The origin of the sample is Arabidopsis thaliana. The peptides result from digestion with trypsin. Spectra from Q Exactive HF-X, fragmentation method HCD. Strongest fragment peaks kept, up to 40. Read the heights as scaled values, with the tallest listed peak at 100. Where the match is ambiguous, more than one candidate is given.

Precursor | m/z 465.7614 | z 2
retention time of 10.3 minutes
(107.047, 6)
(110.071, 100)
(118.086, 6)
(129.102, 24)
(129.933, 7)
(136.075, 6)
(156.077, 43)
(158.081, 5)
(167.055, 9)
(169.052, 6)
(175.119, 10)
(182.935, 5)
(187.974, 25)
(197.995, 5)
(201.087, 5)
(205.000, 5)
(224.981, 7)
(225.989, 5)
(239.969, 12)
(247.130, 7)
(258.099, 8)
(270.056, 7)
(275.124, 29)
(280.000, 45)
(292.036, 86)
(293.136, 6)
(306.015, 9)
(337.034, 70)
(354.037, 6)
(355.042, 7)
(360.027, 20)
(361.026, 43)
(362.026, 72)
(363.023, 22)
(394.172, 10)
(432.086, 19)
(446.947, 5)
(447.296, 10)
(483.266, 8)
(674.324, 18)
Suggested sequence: KKPESWR, very likely
Molecular formula: C42H67N13O11
Precursor mass error: -0.1 ppm
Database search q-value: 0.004
Peak identities: 175.119 y1, 674.324 y5